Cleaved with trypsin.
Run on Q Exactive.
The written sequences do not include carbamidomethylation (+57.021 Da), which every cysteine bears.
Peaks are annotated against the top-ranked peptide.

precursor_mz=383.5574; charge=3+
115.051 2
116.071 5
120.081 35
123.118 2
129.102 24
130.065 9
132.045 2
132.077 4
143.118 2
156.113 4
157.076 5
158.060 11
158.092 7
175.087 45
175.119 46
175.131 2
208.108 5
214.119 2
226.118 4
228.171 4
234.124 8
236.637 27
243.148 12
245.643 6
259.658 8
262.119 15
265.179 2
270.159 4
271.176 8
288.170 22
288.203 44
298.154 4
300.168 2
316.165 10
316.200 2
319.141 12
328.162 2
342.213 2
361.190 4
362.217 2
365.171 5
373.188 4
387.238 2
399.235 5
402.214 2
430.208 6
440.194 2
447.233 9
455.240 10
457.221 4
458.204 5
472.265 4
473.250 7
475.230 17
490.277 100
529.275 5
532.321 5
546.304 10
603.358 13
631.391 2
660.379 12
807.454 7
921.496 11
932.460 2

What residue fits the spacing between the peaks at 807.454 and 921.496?
Delta = 114.042; match: asparagine (N) (residue mass 114.043).

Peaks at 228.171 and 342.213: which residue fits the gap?
The residue mass of asparagine (N) is 114.043, which matches the gap of 114.042.

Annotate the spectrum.
* 175.119 = y1 +R
* 288.203 = y2 +L
* 490.277 = y3 +W[Oxidation]
* 245.643 = y3++
* 603.358 = y4 +I
* 660.379 = y5 +G
* 807.454 = y6 +F
* 921.496 = y7 +N
* 228.171 = b2 +VK
* 342.213 = b3 +N
* 546.304 = b5 +FG
* 158.092 = y1-NH3
* 271.176 = y2-NH3
* 472.265 = y3-H2O
* 473.250 = y3-NH3
* 529.275 = b5-NH3
* 234.124 = int. NF-CO
* 262.119 = int. NF
* 288.170 = int. IW[Oxidation]-CO
* 316.165 = int. IW[Oxidation]
* 319.141 = int. NFG
* 373.188 = int. GIW[Oxidation]
* 447.233 = int. KNFG
* 120.081 = imm. F

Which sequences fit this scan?
* VKNFGIW[Oxidation]LR	highly likely, 90%

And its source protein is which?
Large ribosomal subunit protein eL20 (RPL18A, Q02543), residues 75 to 83.